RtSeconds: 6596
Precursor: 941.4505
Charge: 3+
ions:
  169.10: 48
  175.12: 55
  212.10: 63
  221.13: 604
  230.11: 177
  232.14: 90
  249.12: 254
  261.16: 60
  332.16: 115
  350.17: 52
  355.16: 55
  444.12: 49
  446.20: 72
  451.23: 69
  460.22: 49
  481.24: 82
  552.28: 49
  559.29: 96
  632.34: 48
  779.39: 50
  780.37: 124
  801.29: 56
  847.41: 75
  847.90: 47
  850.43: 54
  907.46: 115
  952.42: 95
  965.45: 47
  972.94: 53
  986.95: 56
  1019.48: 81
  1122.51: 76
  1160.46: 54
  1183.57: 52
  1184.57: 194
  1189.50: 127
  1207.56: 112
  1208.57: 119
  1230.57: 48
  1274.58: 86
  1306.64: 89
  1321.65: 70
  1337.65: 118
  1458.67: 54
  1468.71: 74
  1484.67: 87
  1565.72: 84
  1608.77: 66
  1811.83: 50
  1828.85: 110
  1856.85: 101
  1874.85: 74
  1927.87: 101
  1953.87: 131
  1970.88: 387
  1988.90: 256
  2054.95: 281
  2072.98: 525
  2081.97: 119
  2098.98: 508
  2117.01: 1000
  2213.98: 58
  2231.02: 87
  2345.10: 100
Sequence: unassigned
Neutral mass: 2821.330 Da

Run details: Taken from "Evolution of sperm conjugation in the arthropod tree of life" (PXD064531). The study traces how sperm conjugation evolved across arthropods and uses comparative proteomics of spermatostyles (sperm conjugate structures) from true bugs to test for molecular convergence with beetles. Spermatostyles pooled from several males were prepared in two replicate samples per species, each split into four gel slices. The sample: organism: Cuerna striata; material: spermatostyles (pooled from several males); extract: SDS-PAGE gel slice, in-gel tryptic digest; fraction: gel slice 2. Protein digestion was performed with trypsin. Analysis was carried out on Orbitrap Fusion Lumos.